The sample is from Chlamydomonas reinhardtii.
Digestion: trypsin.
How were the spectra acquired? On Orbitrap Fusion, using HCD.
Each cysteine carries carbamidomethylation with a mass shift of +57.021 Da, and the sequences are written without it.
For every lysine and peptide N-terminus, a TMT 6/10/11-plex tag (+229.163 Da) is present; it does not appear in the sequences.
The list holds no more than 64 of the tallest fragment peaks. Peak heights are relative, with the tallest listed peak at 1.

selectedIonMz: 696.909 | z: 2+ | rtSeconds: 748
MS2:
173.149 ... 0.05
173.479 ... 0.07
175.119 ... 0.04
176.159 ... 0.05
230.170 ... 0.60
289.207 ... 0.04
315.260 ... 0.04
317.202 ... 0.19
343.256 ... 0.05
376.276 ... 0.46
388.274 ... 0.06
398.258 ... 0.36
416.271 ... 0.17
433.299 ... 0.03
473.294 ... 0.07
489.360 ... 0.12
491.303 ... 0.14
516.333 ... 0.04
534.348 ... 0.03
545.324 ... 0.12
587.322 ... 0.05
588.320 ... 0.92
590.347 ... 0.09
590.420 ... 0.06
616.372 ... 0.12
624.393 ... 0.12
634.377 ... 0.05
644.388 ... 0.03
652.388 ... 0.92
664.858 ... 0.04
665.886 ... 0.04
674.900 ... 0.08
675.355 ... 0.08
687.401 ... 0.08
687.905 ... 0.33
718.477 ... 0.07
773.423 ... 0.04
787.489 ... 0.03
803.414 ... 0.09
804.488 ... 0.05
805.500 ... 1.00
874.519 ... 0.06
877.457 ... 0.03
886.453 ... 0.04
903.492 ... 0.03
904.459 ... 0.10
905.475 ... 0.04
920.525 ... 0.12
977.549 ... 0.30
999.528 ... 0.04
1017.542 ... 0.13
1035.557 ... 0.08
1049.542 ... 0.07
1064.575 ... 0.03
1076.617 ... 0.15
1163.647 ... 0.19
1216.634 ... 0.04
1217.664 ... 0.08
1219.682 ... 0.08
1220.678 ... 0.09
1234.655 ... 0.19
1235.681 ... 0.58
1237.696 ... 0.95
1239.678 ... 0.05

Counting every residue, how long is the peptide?
9 residues in total.

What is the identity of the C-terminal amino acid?
It is lysine (K).

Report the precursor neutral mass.
From (m/z − 1.00728) × 2 we get 1391.803 Da.

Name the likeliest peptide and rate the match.
SVGN[+0.9840]SQTLK
Probability: 99%
Other possibilities: none

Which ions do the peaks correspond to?
805.500 (y5) | 588.320 (b4) | 230.170 (tag ion) | 376.276 (y1) | 398.258 (b2-18) | 687.905 (p-18(2+)) | 977.549 (y7) | 317.202 (b1) | 416.271 (b2) | 1076.617 (y8) | 1017.542 (b8) | 920.525 (y6) | 489.360 (y2) | 904.459 (b7) | 803.414 (b6) | 675.355 (b5) | 473.294 (b3) | 388.274 (a2) | 289.207 (a1) | 999.528 (b8-18) | 886.453 (b7-18) | 903.492 (y6-17) | 787.489 (y5-18)

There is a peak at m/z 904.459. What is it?
At m/z 904.459 the ion is b7, which denotes the first 7 residues (SVGNSQT), charge 1+.